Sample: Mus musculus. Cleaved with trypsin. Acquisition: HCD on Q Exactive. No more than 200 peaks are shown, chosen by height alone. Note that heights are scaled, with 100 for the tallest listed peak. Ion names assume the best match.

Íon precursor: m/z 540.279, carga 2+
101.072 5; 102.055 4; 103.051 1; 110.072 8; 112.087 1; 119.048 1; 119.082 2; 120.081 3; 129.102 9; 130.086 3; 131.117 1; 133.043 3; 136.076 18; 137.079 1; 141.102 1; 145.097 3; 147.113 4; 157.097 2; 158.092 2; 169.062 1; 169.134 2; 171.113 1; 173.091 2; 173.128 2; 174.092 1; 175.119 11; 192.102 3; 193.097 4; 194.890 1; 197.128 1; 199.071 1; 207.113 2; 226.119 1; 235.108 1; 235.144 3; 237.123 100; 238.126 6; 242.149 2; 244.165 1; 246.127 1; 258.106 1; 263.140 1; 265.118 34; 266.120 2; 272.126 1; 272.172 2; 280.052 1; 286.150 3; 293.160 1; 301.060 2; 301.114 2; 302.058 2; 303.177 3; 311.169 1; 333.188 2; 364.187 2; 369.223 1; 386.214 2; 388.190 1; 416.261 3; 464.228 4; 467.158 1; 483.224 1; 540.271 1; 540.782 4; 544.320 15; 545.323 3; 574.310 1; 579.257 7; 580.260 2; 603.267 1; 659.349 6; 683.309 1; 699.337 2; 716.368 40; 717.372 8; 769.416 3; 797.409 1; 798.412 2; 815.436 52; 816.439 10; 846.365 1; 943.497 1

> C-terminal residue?
R = arginine.

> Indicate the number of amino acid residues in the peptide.
9 residues.

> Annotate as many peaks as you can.
175.119 [y1+], 303.177 [y2+], 416.261 [y3+], 544.320 [y4+], 659.349 [y5+], 716.368 [y6+], 815.436 [y7+], 265.118 [b2+], 364.187 [b3+], 158.092 [y1-NH3+], 286.150 [y2-NH3+], 699.337 [y6-NH3+], 798.412 [y7-NH3+], 237.123 [a2+], 129.102 [internal-VG-CO], 157.097 [internal-VG], 235.144 [internal-YV-CO], 242.149 [internal-QL], 263.140 [internal-YV], 272.126 [internal-VGD], 301.114 [internal-GDQ], 101.072 [imm Q], 112.087 [imm R-NH3], 136.076 [imm Y], 137.079 [imm Y isotope], 238.126 [a2+ isotope], 266.120 [b2+ isotope], 545.323 [y4+ isotope], 717.372 [y6+ isotope], 816.439 [y7+ isotope]

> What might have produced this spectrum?
- TYVGDQLQR (confidence 0.99)

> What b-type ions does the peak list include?
b2 and b3.

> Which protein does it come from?
Ran-binding protein 17 (Ranbp17, Q99NF8), residues 559 to 567.

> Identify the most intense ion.
m/z 237.123 = a2+; the first 2 residues (TY), charge 1+, minus CO.